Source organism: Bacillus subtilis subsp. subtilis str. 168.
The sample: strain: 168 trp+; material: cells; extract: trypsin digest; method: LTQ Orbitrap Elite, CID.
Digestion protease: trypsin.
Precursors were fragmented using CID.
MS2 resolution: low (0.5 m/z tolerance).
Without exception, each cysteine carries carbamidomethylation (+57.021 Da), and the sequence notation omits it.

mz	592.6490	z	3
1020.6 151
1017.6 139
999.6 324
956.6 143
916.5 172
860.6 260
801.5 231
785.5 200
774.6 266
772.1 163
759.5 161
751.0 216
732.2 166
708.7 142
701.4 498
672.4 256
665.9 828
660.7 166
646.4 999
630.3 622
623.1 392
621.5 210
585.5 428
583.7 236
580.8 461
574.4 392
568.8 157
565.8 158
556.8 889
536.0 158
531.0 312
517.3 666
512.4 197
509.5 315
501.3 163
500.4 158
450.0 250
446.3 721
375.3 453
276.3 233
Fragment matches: 276.3 -> y2; 375.3 -> y3; 446.3 -> y4; 450.0 -> b8-18^2; 500.4 -> b9-18^2 or y5-17; 509.5 -> b9^2; 517.3 -> y5; 556.8 -> b10-18^2; 565.8 -> b10^2; 621.5 -> b11-18^2; 630.3 -> b11^2; 646.4 -> y6; 665.9 -> b12^2; 672.4 -> b6; 701.4 -> b13^2; 751.0 -> b14^2; 759.5 -> y7; 772.1 -> y14-18^2; 785.5 -> b7; 801.5 -> b15^2; 860.6 -> y8; 916.5 -> b8; 1017.6 -> b9
Shortlist:
#1 TNINTQLMTIEAAVTR | high
Mods: none; Molecular formula: C74H130N22O26S; Calculated mass: 1774.9247 Da; Precursor mass error: +0.2 ppm; Intensity explained: 67%; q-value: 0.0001; Observed mass: 1774.925 Da; Order not fixed by the main ion series: T1-Q6